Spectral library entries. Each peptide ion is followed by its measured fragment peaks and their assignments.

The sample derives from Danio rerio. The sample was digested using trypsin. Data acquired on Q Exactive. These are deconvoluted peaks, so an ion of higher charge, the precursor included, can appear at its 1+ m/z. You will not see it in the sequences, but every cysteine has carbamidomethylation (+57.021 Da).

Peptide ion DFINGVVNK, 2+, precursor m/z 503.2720
[120.081] 100 [imm F]
[1262.656] 43
[235.107] 34 [a2]
[136.076] 33
[219.149] 29
[147.113] 22 [y1]
[129.102] 20 [y1-18]
[130.086] 15 [y1-17]
[369.123] 15
[630.357] 14 [y6]
[726.394] 14
[110.071] 14
[175.119] 13
[263.102] 13 [b2]
[201.123] 12
[361.219] 12
[101.071] 11
[284.056] 10
[530.269] 9
[189.088] 9
[217.081] 9
[159.091] 8
[261.156] 8 [y2]
[260.195] 8
[743.436] 7 [y7]
[488.245] 7
[489.274] 6
[417.188] 6
[674.387] 6
[662.397] 6
[1003.456] 6
[516.310] 6 [y5]
[173.128] 5
[722.376] 5
[197.128] 5
[205.097] 5
[102.055] 5
[165.055] 5
[182.081] 5
[793.425] 5
[681.362] 5
[229.118] 4
[241.064] 4
[247.144] 4
[363.702] 4
[677.304] 4
[360.223] 4 [y3]
[1244.642] 4
[130.065] 4
[1116.556] 4
[552.244] 4
[215.139] 4
[233.165] 4
[284.171] 4
[347.229] 4
[460.249] 4
[823.364] 4
[627.378] 4
[764.335] 4
[115.051] 3
[794.399] 3
[243.134] 3
[213.069] 3
[516.787] 3
Assignment confidence: 0.99

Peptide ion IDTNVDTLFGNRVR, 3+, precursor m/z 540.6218
[1391.737] 100 [y12]
[1506.763] 95 [y13]
[962.554] 68 [y8]
[1077.580] 46 [y9]
[1488.753] 37 [y13-18]
[1290.688] 30 [y11]
[1176.645] 28 [y10]
[129.102] 25
[120.081] 24 [imm F]
[229.118] 19 [b2]
[201.123] 18 [a2]
[136.076] 18
[175.119] 13 [y1]
[1373.721] 10 [y12-18]
[216.098] 10 [int. TN]
[825.374] 10
[147.113] 9
[228.171] 9
[1881.001] 9
[183.113] 8
[584.326] 8 [y5-17]
[731.395] 8 [y6-17]
[110.072] 8
[1273.660] 6 [y11-17]
[1060.546] 6 [y9-17]
[1810.973] 5
[1471.721] 5
[199.180] 4
[217.082] 4 [int. DT]
[186.123] 4
[945.523] 4 [y8-17]
[1347.709] 4
[284.057] 4
[101.071] 4
[187.144] 4
[130.087] 4
[157.133] 4
[159.092] 3
[102.055] 3
[1059.560] 3 [y9-18]
[861.505] 3 [y7]
[1329.629] 3
[312.156] 3 [b3-18]
[746.375] 3
[732.385] 3
[199.071] 3 [int. DT-18]
[430.195] 3 [int. DTNV]
[647.366] 3
[313.114] 3
[748.416] 3 [y6]
[207.112] 3
[143.118] 2
[133.065] 2
[1186.628] 2
[129.066] 2
[169.133] 2
[189.086] 2 [int. DT-28]
[935.462] 2
[459.766] 2
[844.467] 2
[141.102] 2
[197.128] 2
[374.714] 2 [y6(2+)]
[628.821] 2
Assignment confidence: 0.99

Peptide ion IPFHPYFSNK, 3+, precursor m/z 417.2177
[284.056] 100
[755.371] 75 [y6]
[110.072] 66 [imm H]
[129.102] 46 [y1-18]
[267.029] 32
[286.052] 31
[382.187] 29 [int. PFH]
[136.076] 26 [imm Y]
[1136.551] 26 [y9]
[120.081] 24 [imm F]
[892.431] 21 [y7]
[147.113] 15 [y1]
[285.134] 15 [int. FH]
[217.134] 14 [int. PF-28]
[269.025] 13
[130.086] 12 [y1-17]
[202.123] 11
[658.319] 10 [y5]
[495.260] 10 [y4]
[261.124] 10 [int. PY]
[614.309] 9
[157.061] 9
[134.081] 9
[233.128] 8 [int. PY-28]
[348.188] 8 [y3]
[226.118] 8
[615.415] 7
[874.423] 7 [y7-18]
[261.155] 6 [y2]
[216.123] 6
[138.066] 6
[116.071] 6
[874.417] 6
[187.144] 5
[175.071] 5
[202.107] 5
[203.066] 5
[249.160] 5
[205.080] 4
[244.129] 4 [y2-17]
[502.333] 4
[408.189] 4 [int. PYF]
[738.343] 4 [y6-17]
[115.051] 4
[359.098] 4
[245.129] 4 [int. PF]
[166.061] 4
[313.126] 4
[175.119] 3
[157.133] 3
[203.105] 3
[202.180] 3
[123.117] 3
[183.149] 3 [a2]
[228.135] 3
[380.170] 3
[131.082] 3 [y2(2+)]
[605.375] 3
[401.181] 3
[520.251] 3 [y8(2+)]
[159.091] 3
[133.076] 3
[199.181] 3
[178.134] 3
Assignment confidence: 0.99

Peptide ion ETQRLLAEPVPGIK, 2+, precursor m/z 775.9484
[1550.888] 100 [prec]
[1236.603] 87
[414.271] 69 [y4]
[1137.624] 50 [b10]
[1109.634] 36 [a10]
[213.160] 31
[759.437] 31
[646.352] 28 [b12(2+)]
[185.165] 23
[1337.650] 20
[147.113] 19 [y1]
[129.102] 19 [y1-18]
[136.076] 18
[941.504] 17 [b8]
[1010.504] 17
[155.081] 16
[879.464] 15
[227.102] 13
[199.108] 13
[462.161] 11
[268.165] 9 [int. PGI]
[1139.544] 9
[110.072] 9
[716.404] 9
[922.495] 8
[130.086] 8 [y1-17]
[260.196] 8 [y2]
[942.494] 8
[101.071] 7 [imm Q]
[1291.699] 7 [b12]
[120.081] 7
[314.208] 6
[173.056] 5
[215.140] 5
[169.134] 5
[344.120] 5
[610.389] 5 [y6]
[102.055] 4 [a1]
[490.158] 4
[240.171] 4
[767.439] 4 [prec-17(2+)]
[201.087] 4
[258.109] 4
[201.124] 4
[660.330] 4
[187.144] 4
[175.119] 4
[200.140] 4
[979.516] 4
[115.087] 4
[559.319] 3
[317.218] 3 [y3]
[515.256] 3 [b4]
[931.449] 3
[412.181] 3
[980.535] 3
[288.203] 3
[358.144] 3
[812.458] 3 [b7]
[230.114] 3
[488.283] 3
[570.276] 3
[1377.771] 3
[172.072] 3
Assignment confidence: 0.99